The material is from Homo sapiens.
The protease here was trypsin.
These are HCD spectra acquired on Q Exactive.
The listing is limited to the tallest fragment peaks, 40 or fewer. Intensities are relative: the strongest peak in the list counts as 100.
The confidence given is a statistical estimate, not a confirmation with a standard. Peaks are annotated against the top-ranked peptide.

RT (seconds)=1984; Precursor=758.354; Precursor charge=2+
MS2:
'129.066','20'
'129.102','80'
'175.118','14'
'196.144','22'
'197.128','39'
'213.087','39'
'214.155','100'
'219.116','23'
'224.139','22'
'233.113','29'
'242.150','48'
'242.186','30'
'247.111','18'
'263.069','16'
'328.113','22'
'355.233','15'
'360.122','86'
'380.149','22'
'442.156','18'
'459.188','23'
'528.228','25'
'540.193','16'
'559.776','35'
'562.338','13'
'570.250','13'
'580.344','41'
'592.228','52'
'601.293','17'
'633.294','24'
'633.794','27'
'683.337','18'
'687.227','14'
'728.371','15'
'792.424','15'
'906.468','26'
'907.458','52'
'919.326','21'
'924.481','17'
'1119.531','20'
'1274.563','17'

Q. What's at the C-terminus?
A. Aspartate, i.e. D.

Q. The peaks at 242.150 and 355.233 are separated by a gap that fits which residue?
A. With a residue mass of 113.084, leucine or isoleucine (L/I) matches the gap of 113.083.

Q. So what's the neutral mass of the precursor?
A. 1514.693 Da [(m/z − 1.00728) × 2].

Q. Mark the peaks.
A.
233.11,y2 +VD
380.15,y3 +M(+15.99)
592.23,y5 +PD
919.33,y8 +PDD
1274.56,y11 +LKN
242.15,b2 +QI
355.23,b3 +L
924.48,b8
528.23,y5-64
224.14,b2-18
580.34,b5-17
792.42,b7-17
906.47,b8-18
907.46,b8-17
1119.53,b10-17
559.78,b10-18^2
633.29,b11-18^2
214.16,a2
213.09,internal-PD
219.12,internal-M(+15.99)V-28
242.19,internal-LK
247.11,internal-M(+15.99)V
263.07,internal-DM(+15.99)
328.11,internal-PDD
360.12,internal-PDM(+15.99)
442.16,internal-NPDD
459.19,internal-PDM(+15.99)V
540.19,internal-PDDPD
687.23,internal-PDDPDM(+15.99)
633.79,b11-18^2 M+1

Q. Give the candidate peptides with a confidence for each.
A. QILKNPDDPDM(+15.99)VD
Reliability: very high, 99%
Runners-up: none in contention